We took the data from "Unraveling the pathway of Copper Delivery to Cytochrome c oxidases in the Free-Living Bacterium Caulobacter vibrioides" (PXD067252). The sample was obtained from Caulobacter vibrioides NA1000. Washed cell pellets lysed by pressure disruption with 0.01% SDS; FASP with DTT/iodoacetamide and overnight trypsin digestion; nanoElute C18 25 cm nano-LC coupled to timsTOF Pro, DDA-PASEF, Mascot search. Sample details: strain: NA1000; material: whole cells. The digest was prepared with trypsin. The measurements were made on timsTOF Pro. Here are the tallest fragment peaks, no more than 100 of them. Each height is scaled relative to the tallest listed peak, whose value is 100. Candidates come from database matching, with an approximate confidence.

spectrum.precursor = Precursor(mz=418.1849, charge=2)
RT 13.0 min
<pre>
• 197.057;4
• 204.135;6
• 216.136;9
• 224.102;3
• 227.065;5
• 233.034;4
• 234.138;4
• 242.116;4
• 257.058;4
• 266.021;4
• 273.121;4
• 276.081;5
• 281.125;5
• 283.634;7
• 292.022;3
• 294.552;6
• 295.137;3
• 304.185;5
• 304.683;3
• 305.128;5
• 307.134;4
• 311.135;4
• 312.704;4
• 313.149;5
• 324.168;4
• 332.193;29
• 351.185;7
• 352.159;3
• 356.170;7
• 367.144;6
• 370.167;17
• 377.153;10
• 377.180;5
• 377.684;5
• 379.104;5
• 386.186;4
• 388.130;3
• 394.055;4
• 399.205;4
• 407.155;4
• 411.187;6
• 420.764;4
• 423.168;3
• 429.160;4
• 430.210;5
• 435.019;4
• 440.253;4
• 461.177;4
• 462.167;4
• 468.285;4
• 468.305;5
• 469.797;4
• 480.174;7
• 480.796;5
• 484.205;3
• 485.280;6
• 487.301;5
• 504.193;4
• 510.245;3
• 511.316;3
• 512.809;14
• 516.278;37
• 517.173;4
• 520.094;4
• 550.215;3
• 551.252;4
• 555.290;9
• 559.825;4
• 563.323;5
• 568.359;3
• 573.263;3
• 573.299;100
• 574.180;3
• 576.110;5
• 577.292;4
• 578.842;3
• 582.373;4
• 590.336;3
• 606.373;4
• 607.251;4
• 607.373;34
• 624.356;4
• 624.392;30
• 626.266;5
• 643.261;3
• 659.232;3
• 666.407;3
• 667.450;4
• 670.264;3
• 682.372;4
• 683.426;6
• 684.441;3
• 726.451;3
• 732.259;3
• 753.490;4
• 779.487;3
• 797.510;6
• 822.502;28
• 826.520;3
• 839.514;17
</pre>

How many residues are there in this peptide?
Residue count: 9.

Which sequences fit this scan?
DM(ox)GPSGAGK, 98%

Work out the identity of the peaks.
204.135 → y2
332.193 → y4
516.278 → y6
573.299 → y7
555.290 → y7-H2O
352.159 → y8-NH3 2+
386.186 → precursor-CH4SO 2+
273.121 → internal SGAG
313.149 → internal PSGA